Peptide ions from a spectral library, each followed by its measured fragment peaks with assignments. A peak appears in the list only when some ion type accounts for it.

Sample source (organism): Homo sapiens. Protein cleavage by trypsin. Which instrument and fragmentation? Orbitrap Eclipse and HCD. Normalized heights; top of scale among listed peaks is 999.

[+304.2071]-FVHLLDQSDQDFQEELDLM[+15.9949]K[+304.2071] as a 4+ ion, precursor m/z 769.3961
110.071 78 H immonium | 120.080 327 F immonium | 201.123 79 int LD-CO
229.118 66 int LD | 241.081 148 int EE-H2O | 244.092 89 int DQ
258.108 73 int QE | 259.092 78 int EE | 267.682 133 y_2-CH4SO++
276.134 70 int FQ | 299.681 72 y_2++ | 305.214 96 intact tag
324.224 43 y_3-CH4SO++ | 344.708 451 b_3++ | 356.223 62 y_3++
401.250 265 b_4++ | 446.151 55 int DQSD | 451.320 580 y_1
452.282 168 b_1 | 457.793 104 b_5++ | 515.306 284 b_6++
534.357 387 y_2-CH4SO | 551.351 339 b_2 | 579.335 228 b_7++
598.355 384 y_2 | 613.846 93 b_8-H2O++ | 622.851 121 b_8++
647.441 148 y_3-CH4SO | 660.415 60 a_3 | 671.359 64 b_9-H2O++
680.365 367 b_9++ | 688.410 289 b_3 | 711.439 114 y_3
744.394 163 b_10++ | 762.467 185 y_4-CH4SO | 792.902 74 b_11-H2O++
793.398 167 b_11-NH3++ | 801.494 190 b_4 | 801.907 884 b_11++
802.408 999 b_11++ M+1 | 826.466 167 y_4 | 875.442 149 b_12++
875.551 45 y_5-CH4SO | 875.942 210 b_12++ M+1 | 914.577 137 b_5
939.470 87 b_13++ | 939.549 46 y_5 | 1003.992 49 b_14++
1004.493 111 b_14++ M+1 | 1029.604 153 b_6 | 1157.662 44 b_7
1359.724 42 b_9
Assignment confidence: 99%

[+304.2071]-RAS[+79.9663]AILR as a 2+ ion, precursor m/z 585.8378
175.119 99 y_1 | 271.176 14 y_2-NH3 | 288.202 20 y_2
336.709 15 b_4-H3PO4++ | 449.793 15 b_6-H3PO4++ | 461.315 19 b_1
472.323 29 y_4 | 536.848 999 prec-H3PO4++ | 541.345 18 y_5-H3PO4
601.374 22 b_3-H3PO4 | 612.381 27 y_6-H3PO4 | 785.494 15 b_5-H3PO4
898.577 25 b_6-H3PO4
Assignment confidence: 99%